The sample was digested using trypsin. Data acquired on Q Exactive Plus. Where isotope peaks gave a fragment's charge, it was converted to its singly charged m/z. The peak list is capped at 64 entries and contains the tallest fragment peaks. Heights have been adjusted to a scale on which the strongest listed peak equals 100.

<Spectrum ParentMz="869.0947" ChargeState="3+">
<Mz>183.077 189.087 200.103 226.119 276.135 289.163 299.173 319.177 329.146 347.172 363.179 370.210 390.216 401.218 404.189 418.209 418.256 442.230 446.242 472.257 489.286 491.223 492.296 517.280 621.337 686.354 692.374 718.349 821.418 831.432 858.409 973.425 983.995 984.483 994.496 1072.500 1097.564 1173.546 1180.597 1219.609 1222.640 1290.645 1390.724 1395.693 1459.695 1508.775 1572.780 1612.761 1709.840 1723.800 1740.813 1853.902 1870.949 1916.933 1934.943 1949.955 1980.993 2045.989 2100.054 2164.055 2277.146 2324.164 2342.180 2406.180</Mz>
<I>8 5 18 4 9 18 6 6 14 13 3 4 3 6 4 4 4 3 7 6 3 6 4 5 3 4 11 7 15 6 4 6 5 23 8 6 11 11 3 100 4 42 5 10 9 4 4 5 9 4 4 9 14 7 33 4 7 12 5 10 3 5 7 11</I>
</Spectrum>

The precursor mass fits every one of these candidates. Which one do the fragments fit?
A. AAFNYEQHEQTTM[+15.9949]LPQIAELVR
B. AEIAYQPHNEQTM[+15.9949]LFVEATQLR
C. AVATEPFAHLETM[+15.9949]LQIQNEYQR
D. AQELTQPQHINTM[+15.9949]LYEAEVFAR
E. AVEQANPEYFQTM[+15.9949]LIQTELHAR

The answer is D.

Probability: 99%
Ion assignments: y4 492.296 | y5 621.337 | y6 692.374 | y7 821.418 | y8 984.483 | y9 1097.564 | y12 1459.695 | y13 1572.780 | y14 1709.840 | y16 1934.943 | y18 2164.055 | y19 2277.146 | y20 2406.180 | b2 200.103 | b3 329.146 | b4 442.230 | y10-64 1180.597 | y12-64 1395.693 | y13-64 1508.775 | y16-64 1870.949 | y16-18 1916.933 | y17-17 2045.989 | y18-64 2100.054 | y20-64 2342.180 | b2-17 183.077 | int PQH 363.179